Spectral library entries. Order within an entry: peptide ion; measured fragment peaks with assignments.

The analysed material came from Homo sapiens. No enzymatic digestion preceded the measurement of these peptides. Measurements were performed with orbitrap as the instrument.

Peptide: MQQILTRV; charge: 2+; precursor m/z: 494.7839
120.081; 6% | 129.066; 4%
129.103; 7% | 133.086; 2%
136.076; 4% | 146.093; 2%
149.075; 34% | 175.119; 4%
178.051; 2% | 187.145; 2% <internal LT-CO>
195.077; 3% | 196.145; 2%
197.129; 5% <internal LT-H2O> | 201.124; 2%
212.104; 2% | 214.156; 5% <internal QI-CO>
215.140; 5% <internal LT> | 226.054; 2%
232.112; 2% <a2> | 239.114; 3%
240.098; 6% | 241.130; 5%
242.150; 5% <internal QI> | 243.080; 14% <b2-NH3>
257.125; 4% <internal QQ> | 257.162; 6% <y2-NH3>
260.107; 24% <b2> | 274.188; 4% <y2>
276.167; 3% | 277.134; 2%
325.187; 3% | 333.156; 2%
353.183; 4% | 354.215; 2%
355.235; 2% <internal QIL> | 358.210; 4% <y3-NH3>
362.213; 2% | 370.725; 7%
371.140; 2% <b3-NH3> | 375.236; 19% <y3>
388.166; 9% <b3> | 389.251; 11%
445.720; 3% | 471.293; 4% <y4-NH3>
488.320; 45% <y4> | 502.336; 15%
595.357; 3% | 601.405; 46% <y5>
612.384; 4% | 613.370; 4%
630.395; 31% | 694.427; 3%
711.452; 14% <y6-H2O> | 712.438; 17% <y6-NH3>
723.420; 2% | 729.463; 100% <y6>
741.426; 10% | 758.452; 4%
822.483; 5% | 823.469; 5%
839.507; 19% <y7-H2O> | 840.495; 31% <y7-NH3>
857.522; 21% <y7> | 933.614; 2%
Probability: 99%

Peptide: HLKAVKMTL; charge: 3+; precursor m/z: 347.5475
120.081; 14% | 123.081; 17%
125.060; 10% | 129.103; 100%
132.102; 48% <y1> | 136.062; 25%
136.076; 82% | 153.091; 8%
155.071; 10% | 159.113; 44%
165.091; 11% | 167.118; 8%
169.086; 21% | 183.102; 9%
185.082; 7% | 185.129; 10%
223.156; 46% <a2> | 233.151; 8% <y2>
251.151; 46% <b2> | 259.133; 6%
284.157; 6% | 287.127; 8%
289.107; 6% | 301.130; 9%
301.146; 6% | 311.165; 7%
312.153; 7% | 329.101; 9%
329.137; 17% | 329.177; 10%
329.244; 9% | 333.207; 11%
379.246; 5% <b3> | 401.229; 5%
422.288; 13% <a4> | 429.224; 4%
432.273; 18% <b4-H2O> | 450.283; 18% <b4>
460.255; 5% | 464.197; 3%
478.271; 4% | 492.287; 9% <y4>
521.360; 28% <a5> | 540.337; 11%
549.352; 13% <b5> | 557.292; 4%
587.331; 7% | 615.325; 9%
616.329; 18% | 653.420; 9%
659.396; 5% | 677.454; 16% <b6>
693.461; 17% | 722.345; 4%
732.491; 16% | 751.399; 9%
790.486; 13% <y7> | 808.485; 9% <b7>
843.428; 4% | 855.520; 7%
881.540; 11% <a8> | 909.534; 10% <b8>
969.604; 8% | 1185.583; 4%
Probability: 99%

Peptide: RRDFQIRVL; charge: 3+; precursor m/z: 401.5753
120.081; 26% <imm(F)> | 123.081; 6%
125.060; 3% | 129.103; 8%
132.102; 5% <y1> | 136.076; 18%
159.092; 3% | 165.055; 3%
165.091; 3% | 169.086; 7%
173.129; 3% | 175.120; 4%
247.048; 5% | 255.121; 3%
277.144; 4% | 313.210; 5% <b2>
321.171; 5% | 333.134; 3%
339.181; 4% | 349.165; 4%
356.252; 19% | 361.163; 3%
367.176; 4% | 384.115; 11%
387.272; 8% <y3> | 393.211; 3%
411.211; 15% <b3-NH3> | 428.237; 29% <b3>
498.306; 3% | 500.357; 12% <y4>
505.326; 3% | 558.279; 5% <b4-NH3>
575.308; 4% <b4> | 611.389; 14% <y5-NH3>
628.416; 5% <y5> | 644.320; 6%
662.398; 4% | 686.340; 4% <b5-NH3>
703.368; 12% <b5> | 775.485; 14% <y6>
788.453; 7% <a6> | 801.431; 7%
803.242; 11% | 816.455; 7% <b6>
833.479; 10% | 913.521; 3%
927.529; 8% | 930.516; 6%
938.501; 4% | 955.524; 23% <b7-NH3>
972.550; 11% <b7> | 973.533; 3%
984.576; 4% | 990.561; 63%
1012.552; 7% | 1026.597; 7%
1030.583; 6% | 1054.578; 4%
1072.603; 6% | 1089.629; 100%
1143.668; 11% | 1168.659; 3%
1185.686; 9% | 1202.714; 88% <precursor>
Probability: 99%